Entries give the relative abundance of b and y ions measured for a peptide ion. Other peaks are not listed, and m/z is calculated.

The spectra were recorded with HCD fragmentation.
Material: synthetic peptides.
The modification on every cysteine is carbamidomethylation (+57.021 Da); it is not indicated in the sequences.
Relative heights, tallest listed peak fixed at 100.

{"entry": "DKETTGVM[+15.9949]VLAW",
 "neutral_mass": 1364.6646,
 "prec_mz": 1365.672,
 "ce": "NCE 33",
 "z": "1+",
 "mass_to_charge": [205.0972, 244.1292, 276.1343, 373.1718, 389.2183, 474.2195, 575.2672, 632.2886, 731.3570, 878.3924, 977.4608, 1090.5449, 1161.5820, 1250.6449],
 "rel_int": [8, 17, 7, 25, 4, 24, 21, 21, 100, 55, 55, 51, 42, 4],
 "assignment": ["y1", "b2", "y2", "b3", "y3", "b4", "b5", "b6", "b7", "b8", "b9", "b10", "b11", "y11"]}

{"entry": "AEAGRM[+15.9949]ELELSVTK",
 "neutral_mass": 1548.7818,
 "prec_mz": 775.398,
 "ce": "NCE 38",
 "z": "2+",
 "mass_to_charge": [147.1128, 201.0870, 248.1605, 272.1241, 347.2289, 381.1660, 434.2609, 437.7080, 485.2467, 502.2293, 547.3450, 558.7713, 761.3246, 874.4088, 1003.4513, 1116.5354, 1203.5674, 1302.6359, 1403.6835],
 "rel_int": [50, 22, 100, 3, 17, 3, 20, 11, 8, 12, 10, 3, 13, 19, 44, 9, 13, 6, 3],
 "assignment": ["y1", "b2", "y2", "b3", "y3", "b7^2+", "y4", "b8^2+", "b5", "b9^2+", "y5", "b10^2+", "b7", "b8", "b9", "b10", "b11", "b12", "b13"]}

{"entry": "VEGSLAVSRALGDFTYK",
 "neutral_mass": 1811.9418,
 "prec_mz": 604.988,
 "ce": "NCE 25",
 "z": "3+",
 "mass_to_charge": [229.1183, 286.1397, 373.1718, 558.2922, 579.3011, 628.8353, 664.3539, 720.8959, 730.3406, 764.4119, 792.9227, 857.4440],
 "rel_int": [22, 2, 1, 3, 2, 5, 12, 8, 2, 5, 100, 29],
 "assignment": ["b2", "b3", "b4", "y4", "y10^2+", "y11^2+", "y12^2+", "y13^2+", "y6", "y14^2+", "y15^2+", "y16^2+"]}

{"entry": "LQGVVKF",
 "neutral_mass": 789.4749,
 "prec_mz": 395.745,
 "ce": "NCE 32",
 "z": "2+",
 "mass_to_charge": [166.0863, 242.1499, 294.1812, 299.1714, 339.2027, 393.2496, 398.2398, 492.3181, 549.3395, 677.3981],
 "rel_int": [90, 31, 100, 16, 15, 30, 6, 5, 35, 12],
 "assignment": ["y1", "b2", "y2", "b3", "y6^2+", "y3", "b4", "y4", "y5", "y6"]}

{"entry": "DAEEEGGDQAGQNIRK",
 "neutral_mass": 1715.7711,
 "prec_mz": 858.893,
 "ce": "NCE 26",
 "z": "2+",
 "mass_to_charge": [147.1128, 187.0713, 303.2139, 316.1139, 416.2980, 445.1565, 457.7620, 530.3409, 572.2969, 574.1991, 631.2206, 636.8182, 658.3995, 688.2421, 701.3395, 715.4210, 765.8608, 785.8400, 786.4581, 801.3793, 803.2690, 914.5167, 931.3276, 1002.3647, 1029.5436, 1059.3861, 1086.5651, 1143.5865, 1272.6292, 1401.6718, 1414.5717],
 "rel_int": [4, 23, 27, 36, 11, 37, 3, 25, 35, 27, 12, 44, 11, 4, 65, 60, 52, 9, 45, 100, 41, 87, 9, 21, 14, 3, 24, 79, 26, 9, 4],
 "assignment": ["y1", "b2", "y2", "b3", "y3", "b4", "y8^2+", "y4", "y11^2+", "b5", "b6", "y12^2+", "y5", "b7", "y13^2+", "y6", "y14^2+", "b15^2+", "y7", "y15^2+", "b8", "y8", "b9", "b10", "y9", "b11", "y10", "y11", "y12", "y13", "b14"]}

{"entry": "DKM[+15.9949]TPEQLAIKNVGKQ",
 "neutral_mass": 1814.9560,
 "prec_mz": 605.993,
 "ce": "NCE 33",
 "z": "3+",
 "mass_to_charge": [147.0764, 244.1292, 275.1714, 295.1361, 332.1928, 337.2032, 359.6574, 391.1646, 393.7452, 423.6867, 429.2638, 431.2613, 480.2288, 485.8058, 492.2122, 515.7473, 545.3042, 549.8351, 589.2650, 614.3564, 662.8828, 673.3992, 693.3583, 713.4066, 718.3076, 742.8925, 771.4033, 786.4832, 786.9243, 835.4507, 846.3662, 857.5203, 959.4503, 970.6044, 1030.4874, 1098.6630, 1143.5714, 1227.7056, 1324.7583],
 "rel_int": [100, 56, 18, 1, 24, 10, 6, 12, 7, 15, 8, 9, 10, 4, 22, 4, 26, 5, 1, 4, 53, 35, 4, 31, 11, 3, 3, 27, 15, 10, 15, 27, 3, 11, 6, 3, 4, 1, 2],
 "assignment": ["y1", "b2", "y2", "b5^2+", "y3", "y6^2+", "b6^2+", "b3", "y7^2+", "b7^2+", "y8^2+", "y4", "b8^2+", "y9^2+", "b4", "b9^2+", "y5", "y10^2+", "b5", "y11^2+", "y12^2+", "y6", "b12^2+", "y13^2+", "b6", "b13^2+", "b14^2+", "y7", "y14^2+", "b15^2+", "b7", "y8", "b8", "y9", "b9", "y10", "b10", "y11", "y12"]}